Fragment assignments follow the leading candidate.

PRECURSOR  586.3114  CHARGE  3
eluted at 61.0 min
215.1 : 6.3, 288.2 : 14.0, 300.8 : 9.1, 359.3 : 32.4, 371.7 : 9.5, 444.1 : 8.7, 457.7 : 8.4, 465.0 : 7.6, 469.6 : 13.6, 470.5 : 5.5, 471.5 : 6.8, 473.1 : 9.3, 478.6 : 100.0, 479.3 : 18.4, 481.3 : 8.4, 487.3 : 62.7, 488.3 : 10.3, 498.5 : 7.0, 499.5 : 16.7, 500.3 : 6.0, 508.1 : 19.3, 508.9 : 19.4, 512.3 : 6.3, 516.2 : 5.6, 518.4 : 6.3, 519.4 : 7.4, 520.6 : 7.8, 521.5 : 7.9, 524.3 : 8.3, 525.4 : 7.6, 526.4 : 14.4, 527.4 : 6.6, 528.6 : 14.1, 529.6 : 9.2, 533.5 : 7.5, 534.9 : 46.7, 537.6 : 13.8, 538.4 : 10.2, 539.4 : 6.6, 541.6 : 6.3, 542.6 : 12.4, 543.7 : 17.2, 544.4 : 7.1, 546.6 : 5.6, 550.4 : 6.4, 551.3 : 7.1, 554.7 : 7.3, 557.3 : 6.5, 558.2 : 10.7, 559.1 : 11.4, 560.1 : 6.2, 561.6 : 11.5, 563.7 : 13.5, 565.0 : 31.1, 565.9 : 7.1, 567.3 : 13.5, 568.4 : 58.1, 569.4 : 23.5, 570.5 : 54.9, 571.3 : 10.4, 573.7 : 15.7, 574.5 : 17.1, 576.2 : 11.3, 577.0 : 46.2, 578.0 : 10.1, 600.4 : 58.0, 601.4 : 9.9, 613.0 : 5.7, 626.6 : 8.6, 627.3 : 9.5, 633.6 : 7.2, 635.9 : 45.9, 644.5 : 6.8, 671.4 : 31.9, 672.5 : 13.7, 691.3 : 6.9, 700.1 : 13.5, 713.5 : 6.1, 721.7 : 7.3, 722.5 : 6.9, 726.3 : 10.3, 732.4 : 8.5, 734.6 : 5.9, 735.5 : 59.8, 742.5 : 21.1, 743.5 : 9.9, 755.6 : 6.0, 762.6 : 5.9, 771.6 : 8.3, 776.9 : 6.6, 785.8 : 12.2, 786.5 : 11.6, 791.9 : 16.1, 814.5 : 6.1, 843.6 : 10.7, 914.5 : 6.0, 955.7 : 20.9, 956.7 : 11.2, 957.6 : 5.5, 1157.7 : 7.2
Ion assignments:
m/z 288.2: y2
m/z 359.3: y3
m/z 487.3: y4
m/z 600.4: y5
m/z 300.8: y5^2+
m/z 671.4: y6
m/z 742.5: y7
m/z 843.6: y8
m/z 478.6: y9^2+
m/z 785.8: y15^2+
m/z 558.2: b6
m/z 914.5: b9
m/z 457.7: b9^2+
m/z 543.7: b11^2+
m/z 1157.7: b12
m/z 635.9: b13^2+
m/z 700.1: b14^2+
m/z 735.5: b15^2+
m/z 791.9: b16^2+
m/z 534.9: b11-18^2+
m/z 570.5: b12-18^2+
m/z 488.3: y4 iso1
m/z 601.4: y5 iso1
m/z 672.5: y6 iso1
m/z 743.5: y7 iso1
Candidate: DAGANEKDLTAAIQALR
ID confidence: very high, 99%
PTMs: none | Mass error: +0.5 ppm | Share of listed intensity explained: 45% | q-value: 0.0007 | Observed mass: 1755.912 Da

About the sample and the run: Cleavage enzyme: trypsin. Tandem mass spectra were obtained on LTQ Orbitrap Velos by means of CID fragmentation. The fragment scans are low resolution (about ±0.5 m/z).